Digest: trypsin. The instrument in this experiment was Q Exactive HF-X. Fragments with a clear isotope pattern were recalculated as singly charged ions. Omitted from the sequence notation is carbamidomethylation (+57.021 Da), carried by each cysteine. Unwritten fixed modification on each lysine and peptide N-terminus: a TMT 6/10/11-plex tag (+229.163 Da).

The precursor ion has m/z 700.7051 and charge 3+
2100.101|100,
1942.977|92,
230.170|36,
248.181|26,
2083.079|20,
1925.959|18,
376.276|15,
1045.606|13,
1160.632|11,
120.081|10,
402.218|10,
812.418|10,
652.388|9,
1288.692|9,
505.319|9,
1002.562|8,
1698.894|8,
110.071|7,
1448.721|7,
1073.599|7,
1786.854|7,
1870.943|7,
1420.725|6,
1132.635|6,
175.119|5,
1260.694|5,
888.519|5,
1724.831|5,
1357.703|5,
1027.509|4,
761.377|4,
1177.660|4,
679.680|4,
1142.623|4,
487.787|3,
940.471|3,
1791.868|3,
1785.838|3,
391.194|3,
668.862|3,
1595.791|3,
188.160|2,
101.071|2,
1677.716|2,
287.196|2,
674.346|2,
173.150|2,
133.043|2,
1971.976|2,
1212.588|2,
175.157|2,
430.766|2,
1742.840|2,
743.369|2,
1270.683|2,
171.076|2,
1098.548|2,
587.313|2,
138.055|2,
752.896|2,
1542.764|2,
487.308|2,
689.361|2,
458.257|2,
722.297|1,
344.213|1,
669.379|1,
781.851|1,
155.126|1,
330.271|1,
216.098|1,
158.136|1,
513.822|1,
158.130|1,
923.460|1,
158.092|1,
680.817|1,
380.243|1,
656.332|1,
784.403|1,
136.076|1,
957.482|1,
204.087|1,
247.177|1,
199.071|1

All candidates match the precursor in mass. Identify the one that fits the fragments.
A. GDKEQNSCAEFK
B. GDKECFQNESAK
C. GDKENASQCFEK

GDKENASQCFEK, option C.

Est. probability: 0.99
Fragment assignments:
- y1, 376.276
- y2, 505.319
- y3, 652.388
- y4, 812.418
- y5, 940.471
- y6, 1027.509
- y7, 1098.548
- y8, 1212.588
- y10, 1698.894
- b1, 287.196
- b2, 402.218
- b3++, 380.243
- b4, 888.519
- b5, 1002.562
- b6, 1073.599
- b7, 1160.632
- b8, 1288.692
- b9, 1448.721
- b10, 1595.791
- b11, 1724.831
- y2-H2O, 487.308
- b7-H2O, 1142.623
- b8-H2O, 1270.683
- a6, 1045.606
- a7, 1132.635
- a8, 1260.694
- a9, 1420.725
- precursor, 2100.101
- immonium Q, 101.071
- immonium F, 120.081
- immonium C(cam), 133.043
- cleaved tag, 230.170